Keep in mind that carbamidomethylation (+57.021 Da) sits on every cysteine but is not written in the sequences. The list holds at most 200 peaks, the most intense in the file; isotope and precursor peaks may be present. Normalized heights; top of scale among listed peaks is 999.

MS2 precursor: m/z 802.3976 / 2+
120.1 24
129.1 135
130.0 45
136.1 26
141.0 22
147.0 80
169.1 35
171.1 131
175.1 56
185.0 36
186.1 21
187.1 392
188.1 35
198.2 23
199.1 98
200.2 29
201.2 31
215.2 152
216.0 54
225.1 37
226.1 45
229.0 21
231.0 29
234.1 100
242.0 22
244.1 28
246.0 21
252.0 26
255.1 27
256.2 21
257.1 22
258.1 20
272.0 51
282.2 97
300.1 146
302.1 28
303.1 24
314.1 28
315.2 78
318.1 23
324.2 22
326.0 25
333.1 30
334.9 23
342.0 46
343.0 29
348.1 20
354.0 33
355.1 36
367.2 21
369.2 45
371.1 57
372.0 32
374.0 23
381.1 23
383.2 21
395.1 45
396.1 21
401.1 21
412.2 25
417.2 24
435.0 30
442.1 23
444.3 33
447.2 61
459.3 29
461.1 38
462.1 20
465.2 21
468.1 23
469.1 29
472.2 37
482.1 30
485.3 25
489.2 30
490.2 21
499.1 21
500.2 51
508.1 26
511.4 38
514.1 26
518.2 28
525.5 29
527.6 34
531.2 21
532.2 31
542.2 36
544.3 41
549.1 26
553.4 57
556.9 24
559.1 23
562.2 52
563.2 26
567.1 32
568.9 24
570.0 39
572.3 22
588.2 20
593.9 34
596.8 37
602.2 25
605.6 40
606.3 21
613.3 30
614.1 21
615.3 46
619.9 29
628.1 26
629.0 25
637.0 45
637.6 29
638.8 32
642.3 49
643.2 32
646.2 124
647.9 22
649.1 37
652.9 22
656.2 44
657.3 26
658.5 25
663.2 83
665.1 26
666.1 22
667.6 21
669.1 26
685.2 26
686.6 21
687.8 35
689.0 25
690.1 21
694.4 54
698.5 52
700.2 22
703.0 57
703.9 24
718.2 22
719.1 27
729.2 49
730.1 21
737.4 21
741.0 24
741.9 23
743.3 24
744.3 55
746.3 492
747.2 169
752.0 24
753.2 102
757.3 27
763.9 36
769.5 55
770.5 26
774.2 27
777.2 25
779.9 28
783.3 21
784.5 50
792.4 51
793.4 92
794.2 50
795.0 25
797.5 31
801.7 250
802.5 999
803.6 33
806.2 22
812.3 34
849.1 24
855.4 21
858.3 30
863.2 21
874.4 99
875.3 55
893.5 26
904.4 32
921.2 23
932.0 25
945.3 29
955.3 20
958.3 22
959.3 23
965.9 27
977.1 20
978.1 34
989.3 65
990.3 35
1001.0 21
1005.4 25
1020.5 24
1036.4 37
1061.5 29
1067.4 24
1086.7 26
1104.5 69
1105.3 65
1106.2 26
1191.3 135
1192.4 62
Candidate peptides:
#1 VVTLSDDQPSTSAGAR: 0.99
Mods: none
Theoretical neutral mass: 1602.7849 Da
Share of listed intensity explained: 22%
Taxon: Drosophila melanogaster
Measured neutral mass: 1602.781 Da
Order not shown by the fragments: P9-S10, S12-G14
Peak labels: 746.3 [y8], 747.2 [y8 13C], 300.1 [b3], 1191.3 [y12], 171.1 [a2], 874.4 [y9], 199.1 [b2], 793.4 [p-H2O(2+)], 1104.5 [y11], 989.3 [y10], 1192.4 [y12 13C], 175.1 [y1], 875.3 [y9 13C], 562.2 [y6], 500.2 [b5], 729.2 [y8-NH3], 615.3 [b6], 395.1 [b4-H2O], 461.1 [y5], 990.3 [y10 13C], 858.3 [b8], 246.0 [y2], 730.1 [y8-NH3 13C]

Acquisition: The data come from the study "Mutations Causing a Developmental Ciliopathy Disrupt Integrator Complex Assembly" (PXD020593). Species in the dataset: Drosophila melanogaster and Homo sapiens. Sample details: strain: S2. Proteins were cut into peptides with trypsin. Instrument used: Orbitrap Fusion. Low-resolution MS/MS; allow 0.5 m/z on fragment masses.